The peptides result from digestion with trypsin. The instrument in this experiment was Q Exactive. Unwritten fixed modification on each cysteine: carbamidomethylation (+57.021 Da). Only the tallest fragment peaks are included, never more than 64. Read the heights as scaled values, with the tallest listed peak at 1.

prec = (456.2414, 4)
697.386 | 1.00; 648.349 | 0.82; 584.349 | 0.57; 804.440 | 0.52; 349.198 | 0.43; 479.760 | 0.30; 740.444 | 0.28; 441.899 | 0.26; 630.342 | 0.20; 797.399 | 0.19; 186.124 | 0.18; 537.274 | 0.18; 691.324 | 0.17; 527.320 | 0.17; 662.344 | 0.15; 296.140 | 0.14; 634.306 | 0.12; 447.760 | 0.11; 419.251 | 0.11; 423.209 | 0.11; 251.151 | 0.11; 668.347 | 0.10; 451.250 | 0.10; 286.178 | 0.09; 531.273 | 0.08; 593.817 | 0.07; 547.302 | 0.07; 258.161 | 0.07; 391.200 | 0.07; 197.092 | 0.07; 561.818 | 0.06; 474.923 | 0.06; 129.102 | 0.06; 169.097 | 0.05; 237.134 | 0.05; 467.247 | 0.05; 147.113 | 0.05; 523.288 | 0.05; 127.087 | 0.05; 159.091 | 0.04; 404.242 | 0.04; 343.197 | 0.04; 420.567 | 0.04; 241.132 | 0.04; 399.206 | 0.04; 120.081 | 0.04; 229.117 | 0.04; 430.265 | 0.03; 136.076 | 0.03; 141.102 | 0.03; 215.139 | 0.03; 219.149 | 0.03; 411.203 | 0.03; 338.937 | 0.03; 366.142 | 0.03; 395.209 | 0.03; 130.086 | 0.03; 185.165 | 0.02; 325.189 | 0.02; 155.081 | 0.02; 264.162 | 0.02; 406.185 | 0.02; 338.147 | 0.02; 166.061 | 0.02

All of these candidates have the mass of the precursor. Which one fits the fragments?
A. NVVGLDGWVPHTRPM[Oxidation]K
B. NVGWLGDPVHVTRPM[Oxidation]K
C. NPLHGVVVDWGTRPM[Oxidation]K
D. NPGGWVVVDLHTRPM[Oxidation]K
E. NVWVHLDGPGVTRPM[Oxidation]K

E; NVWVHLDGPGVTRPM[Oxidation]K. Count the b and y ions that match: 4 for A, 5 for B, 5 for C, 4 for D and 12 for E.

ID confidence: 0.99
Identified fragments:
mz,ion
648.35,y5+
584.35,y5-CH4SO+
804.44,y7+
479.76,y9++
740.44,y7-CH4SO+
441.90,y12+++
630.34,y5-H2O+
186.12,a2+
537.27,y10++
662.34,y12++
447.76,y9-CH4SO++
419.25,y8-CH4SO++
451.25,y8++
593.82,y11++
547.30,y4+
391.20,y3+
197.09,b2-NH3+
561.82,y11-CH4SO++
474.92,y13+++
129.10,y1-H2O+
147.11,y1+
159.09,Imm-W
130.09,y1-NH3+